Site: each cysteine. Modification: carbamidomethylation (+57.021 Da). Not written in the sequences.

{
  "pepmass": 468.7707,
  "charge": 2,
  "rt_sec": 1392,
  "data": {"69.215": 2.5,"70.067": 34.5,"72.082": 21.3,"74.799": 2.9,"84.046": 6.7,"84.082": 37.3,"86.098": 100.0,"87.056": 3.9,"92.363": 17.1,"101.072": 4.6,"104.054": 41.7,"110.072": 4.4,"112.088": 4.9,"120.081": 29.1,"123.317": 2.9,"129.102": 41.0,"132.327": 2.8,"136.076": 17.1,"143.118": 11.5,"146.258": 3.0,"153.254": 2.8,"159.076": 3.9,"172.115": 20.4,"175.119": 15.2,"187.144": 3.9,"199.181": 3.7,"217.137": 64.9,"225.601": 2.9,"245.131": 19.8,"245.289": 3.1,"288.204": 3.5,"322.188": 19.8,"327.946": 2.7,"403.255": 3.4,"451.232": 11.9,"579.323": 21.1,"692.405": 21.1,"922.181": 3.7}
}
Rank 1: MLIKEFR, 0.75 / MIIKEFR, 0.25
Precursor neutral mass: 935.527 Da
Explained peaks under the best match: 84.046 (imm E-H2O) | 84.082 (imm K-NH3) | 86.098 (imm L/I) | 104.054 (imm M) | 112.088 (imm R-NH3) | 120.081 (imm F) | 175.119 (y_1) | 217.137 (a_2) | 245.131 (b_2) | 322.188 (y_2) | 403.255 (y_6²⁺) | 451.232 (y_3) | 579.323 (y_4) | 692.405 (y_5)

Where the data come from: The sample comes from Salmo salar. Conditions of this sample: material: skin mucus; time: 7 weeks of feeding. The proteins had been digested by trypsin. Acquisition: HCD on Q Exactive.